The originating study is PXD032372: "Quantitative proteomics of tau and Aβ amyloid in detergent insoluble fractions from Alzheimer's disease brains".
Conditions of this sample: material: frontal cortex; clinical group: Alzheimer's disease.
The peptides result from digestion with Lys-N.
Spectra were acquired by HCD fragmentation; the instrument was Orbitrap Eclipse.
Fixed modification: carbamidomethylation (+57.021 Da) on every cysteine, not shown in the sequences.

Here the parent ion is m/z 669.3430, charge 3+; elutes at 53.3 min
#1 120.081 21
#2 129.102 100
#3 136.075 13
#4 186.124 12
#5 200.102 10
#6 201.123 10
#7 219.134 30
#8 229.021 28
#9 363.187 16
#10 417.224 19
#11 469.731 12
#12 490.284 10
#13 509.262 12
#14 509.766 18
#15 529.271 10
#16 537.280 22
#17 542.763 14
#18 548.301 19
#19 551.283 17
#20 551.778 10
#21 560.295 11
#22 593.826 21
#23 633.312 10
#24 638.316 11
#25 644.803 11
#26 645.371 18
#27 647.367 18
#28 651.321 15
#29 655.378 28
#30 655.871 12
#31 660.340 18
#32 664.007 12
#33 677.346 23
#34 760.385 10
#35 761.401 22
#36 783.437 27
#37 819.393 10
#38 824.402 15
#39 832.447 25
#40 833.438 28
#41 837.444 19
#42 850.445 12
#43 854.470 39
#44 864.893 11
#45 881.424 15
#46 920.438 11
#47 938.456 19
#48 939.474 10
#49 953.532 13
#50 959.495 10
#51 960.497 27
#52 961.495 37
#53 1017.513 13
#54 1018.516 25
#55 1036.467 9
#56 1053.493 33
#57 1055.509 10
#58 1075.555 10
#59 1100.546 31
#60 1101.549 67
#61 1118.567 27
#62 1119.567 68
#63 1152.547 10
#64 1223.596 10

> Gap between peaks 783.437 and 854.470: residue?
Subtraction gives 71.033, which matches the residue mass of alanine (A) (71.037).

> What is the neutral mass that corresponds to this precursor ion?
In daltons, 2005.007, from (m/z − 1.00728) × 3.

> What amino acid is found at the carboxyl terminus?
D = aspartate.

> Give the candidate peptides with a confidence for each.
KVQGLEQAVDNFEGKKTD (confidence 99%)

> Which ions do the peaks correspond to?
imm F: 120.081
y3: 363.187
y8 2+: 469.731
y5: 548.301
b6: 655.378
y6: 677.346
b7: 783.437
y7: 824.402
b8-NH3: 837.444
b8: 854.470
y16-NH3 2+: 881.424
y8-H2O: 920.438
y8: 938.456
y17 2+: 939.474
b9: 953.532
y9-NH3: 1036.467
y9: 1053.493
y10: 1152.547
y11: 1223.596

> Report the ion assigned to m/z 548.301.
Peak at m/z 548.301, assigned y5: the last 5 residues (GKKTD), charge 1+.

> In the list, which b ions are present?
b6, b7, b8 and b9.

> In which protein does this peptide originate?
BAG family molecular chaperone regulator 3 (BAG3, O95817), residues 431 to 448.